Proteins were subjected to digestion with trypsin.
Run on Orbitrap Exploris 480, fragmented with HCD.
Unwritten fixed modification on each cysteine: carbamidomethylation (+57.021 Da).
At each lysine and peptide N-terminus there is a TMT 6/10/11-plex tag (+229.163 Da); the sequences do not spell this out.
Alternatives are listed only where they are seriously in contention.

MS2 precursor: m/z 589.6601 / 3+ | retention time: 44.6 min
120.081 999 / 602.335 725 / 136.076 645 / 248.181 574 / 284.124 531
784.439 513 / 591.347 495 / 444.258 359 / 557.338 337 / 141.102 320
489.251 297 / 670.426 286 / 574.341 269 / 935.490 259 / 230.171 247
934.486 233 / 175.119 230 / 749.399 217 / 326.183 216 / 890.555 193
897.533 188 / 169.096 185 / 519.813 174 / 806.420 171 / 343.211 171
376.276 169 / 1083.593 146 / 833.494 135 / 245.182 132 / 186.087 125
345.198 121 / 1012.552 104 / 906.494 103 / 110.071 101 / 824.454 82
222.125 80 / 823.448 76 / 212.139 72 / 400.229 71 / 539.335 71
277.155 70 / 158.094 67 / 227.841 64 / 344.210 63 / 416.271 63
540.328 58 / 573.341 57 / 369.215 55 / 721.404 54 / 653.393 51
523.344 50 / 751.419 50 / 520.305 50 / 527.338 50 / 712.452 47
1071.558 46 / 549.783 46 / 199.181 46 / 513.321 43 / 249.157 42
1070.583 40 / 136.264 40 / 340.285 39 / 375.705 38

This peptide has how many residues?
Residue count: 14.

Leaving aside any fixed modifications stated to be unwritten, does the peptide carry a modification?
The answer is no.

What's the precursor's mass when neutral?
Taking the proton mass 1.00728 off the m/z and then multiplying by 3 gives 1765.958 Da.

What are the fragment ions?
y1 (175.12) | y3 (343.21) | y4 (444.26) | y5 (557.34) | y6 (670.43) | y7 (833.49) | b1 (345.20) | b3 (489.25) | b4 (602.34) | b5 (749.40) | b6 (806.42) | b7 (934.49) | y1-NH3 (158.09) | y3-NH3 (326.18) | y5-H2O (539.34) | y6-NH3 (653.39) | a4 (574.34) | a5 (721.40) | a7 (906.49) | internal PA-CO (141.10) | internal PA (169.10) | internal GQ (186.09) | internal YL (277.16) | imm. F (120.08) | imm. Y (136.08) | whole tag (230.17) | b7 M+1 (935.49)

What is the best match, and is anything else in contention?
DSGLFGQYLLTPAR (0.99)

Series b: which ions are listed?
b1, b3, b4, b5, b6 and b7.

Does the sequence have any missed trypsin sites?
Missed sites: 0.

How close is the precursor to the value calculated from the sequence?
m/z (calc) = 589.6595; error = +1.1 ppm.

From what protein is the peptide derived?
Follistatin-related protein 4 (FSTL4, Q6MZW2), residues 797 to 810.